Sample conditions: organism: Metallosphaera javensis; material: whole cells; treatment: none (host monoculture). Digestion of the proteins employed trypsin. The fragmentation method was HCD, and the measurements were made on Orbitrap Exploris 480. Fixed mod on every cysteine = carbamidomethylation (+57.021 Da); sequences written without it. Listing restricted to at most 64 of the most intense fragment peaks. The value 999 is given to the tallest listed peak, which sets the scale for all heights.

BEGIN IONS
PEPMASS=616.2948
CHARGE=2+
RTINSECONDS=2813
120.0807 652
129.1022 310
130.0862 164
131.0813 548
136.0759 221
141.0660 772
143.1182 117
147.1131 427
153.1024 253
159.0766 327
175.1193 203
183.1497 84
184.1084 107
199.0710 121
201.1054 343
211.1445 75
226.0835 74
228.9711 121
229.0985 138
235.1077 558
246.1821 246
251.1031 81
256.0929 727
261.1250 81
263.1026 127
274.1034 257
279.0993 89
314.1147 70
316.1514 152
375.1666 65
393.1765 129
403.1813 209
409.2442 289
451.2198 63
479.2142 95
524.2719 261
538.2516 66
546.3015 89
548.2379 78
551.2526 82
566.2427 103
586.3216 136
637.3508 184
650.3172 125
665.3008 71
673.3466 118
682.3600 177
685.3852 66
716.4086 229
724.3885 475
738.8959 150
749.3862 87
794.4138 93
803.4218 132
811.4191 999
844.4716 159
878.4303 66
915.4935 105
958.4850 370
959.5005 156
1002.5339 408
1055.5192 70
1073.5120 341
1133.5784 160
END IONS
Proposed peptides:
  GTDFSSLDYVK, probability 99%
Molecular formula: C55H82N12O20 | Calculated monoisotopic mass: 1230.5768 Da | Precursor mass error: -1.4 ppm | Share of listed intensity explained: 64% | Bond coverage: 9 of 10 | Order taken from the database: G1-T2
Fragment matches: 120.0807 -> imm(F), 129.1022 -> y1-18, 130.0862 -> y1-17, 131.0813 -> a2, 136.0759 -> imm(Y), 141.0660 -> b2-18, 147.1131 -> y1, 159.0766 -> b2, 235.1077 -> int FS, 246.1821 -> y2, 251.1031 -> int DY-28, 256.0929 -> b3-18, 263.1026 -> int DF, 274.1034 -> b3, 279.0993 -> int DY, 316.1514 -> int SLD, 403.1813 -> int SSLD, 409.2442 -> y3, 479.2142 -> int SLDY, 524.2719 -> y4, 637.3508 -> y5, 724.3885 -> y6, 811.4191 -> y7, 958.4850 -> y8, 1073.5120 -> y9